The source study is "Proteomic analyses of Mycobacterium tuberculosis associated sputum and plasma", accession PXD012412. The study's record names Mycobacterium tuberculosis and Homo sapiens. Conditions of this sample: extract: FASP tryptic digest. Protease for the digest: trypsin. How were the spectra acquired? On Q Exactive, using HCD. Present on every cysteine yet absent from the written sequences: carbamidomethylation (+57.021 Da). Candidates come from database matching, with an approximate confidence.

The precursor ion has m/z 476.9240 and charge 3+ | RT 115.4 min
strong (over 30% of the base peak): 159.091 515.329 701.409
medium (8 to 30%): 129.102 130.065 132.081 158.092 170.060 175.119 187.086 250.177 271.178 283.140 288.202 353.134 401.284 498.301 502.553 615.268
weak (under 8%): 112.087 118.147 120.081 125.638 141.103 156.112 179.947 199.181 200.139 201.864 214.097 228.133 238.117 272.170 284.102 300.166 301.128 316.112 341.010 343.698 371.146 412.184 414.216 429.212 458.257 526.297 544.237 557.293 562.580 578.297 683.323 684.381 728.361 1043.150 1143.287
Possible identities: {"NGKEDAIWNLLR": 0.99}
Modified residues: none
Error: -1.4 ppm
Bond coverage: 9 of 11
Protein: Lactotransferrin (LTF, P02788)
Neutral mass: 1427.750 Da
Specificity: one end was not made by the enzyme
Interpreted peaks: R-NH3 immonium = 112.087, y1-NH3 = 158.092, W immonium = 159.091, y1 = 175.119, int NL-CO = 200.139, int NL = 228.133, y2-NH3 = 271.178, a3 = 272.170, b3-NH3 = 283.140, y2 = 288.202, b3 = 300.166, int WN = 301.128, int EDA = 316.112, y3 = 401.284, b4-NH3 = 412.184, int IWN = 414.216, b4 = 429.212, y4-NH3 = 498.301, y4 = 515.329, b5 = 544.237, b6 = 615.268, y5-NH3 = 684.381, y5 = 701.409, b7 = 728.361